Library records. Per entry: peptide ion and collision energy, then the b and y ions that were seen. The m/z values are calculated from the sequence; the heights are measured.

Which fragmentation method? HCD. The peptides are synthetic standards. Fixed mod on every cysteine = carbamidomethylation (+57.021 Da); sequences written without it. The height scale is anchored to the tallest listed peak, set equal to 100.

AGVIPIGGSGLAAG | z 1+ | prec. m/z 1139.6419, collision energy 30
ion 799.431: 100 <y10>
ion 228.134: 33 <b3>
ion 438.271: 20 <b5>
ion 589.294: 15 <y8>
ion 341.218: 13 <b4>
ion 809.452: 12 <b10>
ion 922.536: 12 <b11>
ion 993.573: 9 <b12>
ion 551.355: 7 <b6>
ion 608.377: 7 <b7>
ion 912.515: 7 <y11>
ion 752.430: 6 <b9>
ion 665.398: 5 <b8>
ion 1064.610: 5 <b13>
ion 532.273: 3 <y7>
ion 218.114: 2 <y3>
ion 475.251: 2 <y6>
ion 129.066: 1 <b2>

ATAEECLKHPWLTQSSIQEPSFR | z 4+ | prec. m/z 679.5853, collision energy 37
ion 506.272: 100 <y4>
ion 763.373: 48 <y6>
ion 635.315: 27 <y5>
ion 175.119: 16 <y1>
ion 253.640: 15 <y4 2+>
ion 409.219: 14 <y3>
ion 173.092: 13 <b2>
ion 373.172: 10 <b4>
ion 718.853: 7 <b12 2+>
ion 876.457: 7 <y7>
ion 769.377: 6 <b13 2+>
ion 833.406: 5 <b14 2+>
ion 322.187: 4 <y2>
ion 662.311: 4 <b11 2+>
ion 903.424: 4 <b8>
ion 502.214: 3 <b5>
ion 963.489: 3 <y8>
ion 244.129: 2 <b3>
ion 775.329: 2 <b7>
ion 876.922: 2 <b15 2+>
ion 920.438: 2 <b16 2+>
ion 1050.521: 2 <y9>
ion 1436.699: 2 <b12>
ion 520.745: 1 <b9 2+>
ion 1040.483: 1 <b9>

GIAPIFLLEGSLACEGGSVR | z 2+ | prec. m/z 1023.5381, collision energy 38
ion 1092.510: 100 <y11>
ion 1221.553: 76 <y12>
ion 1334.637: 72 <y13>
ion 475.262: 39 <y5>
ion 835.373: 35 <y8>
ion 1447.721: 35 <y14>
ion 175.119: 33 <y1>
ion 1035.489: 27 <y10>
ion 764.336: 25 <y7>
ion 1594.789: 25 <y15>
ion 948.457: 20 <y9>
ion 171.113: 19 <b2>
ion 242.150: 14 <b3>
ion 339.203: 13 <b4>
ion 599.355: 10 <b6>
ion 604.305: 10 <y6>
ion 712.439: 6 <b7>
ion 274.187: 5 <y2>
ion 361.219: 5 <y3>
ion 418.241: 5 <y4>
ion 452.287: 4 <b5>
ion 1804.926: 2 <y17>

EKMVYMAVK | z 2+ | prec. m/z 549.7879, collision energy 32
ion 841.431: 100 <y7>
ion 611.322: 70 <y5>
ion 147.113: 67 <y1>
ion 710.391: 62 <y6>
ion 317.218: 29 <y3>
ion 389.185: 23 <b3>
ion 448.259: 23 <y4>
ion 246.181: 21 <y2>
ion 485.267: 18 <y8 2+>
ion 258.145: 14 <b2>
ion 853.395: 6 <b7>
ion 326.162: 3 <b5 2+>
ion 488.254: 3 <b4>

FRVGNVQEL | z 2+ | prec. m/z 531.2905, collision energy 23
ion 801.437: 100 <b7>
ion 673.378: 60 <b6>
ion 132.102: 50 <y1>
ion 401.222: 40 <b7 2+>
ion 465.743: 40 <b8 2+>
ion 930.479: 40 <b8>
ion 261.145: 20 <y2>
ion 304.177: 20 <b2>
ion 574.310: 20 <b5>
ion 337.193: 10 <b6 2+>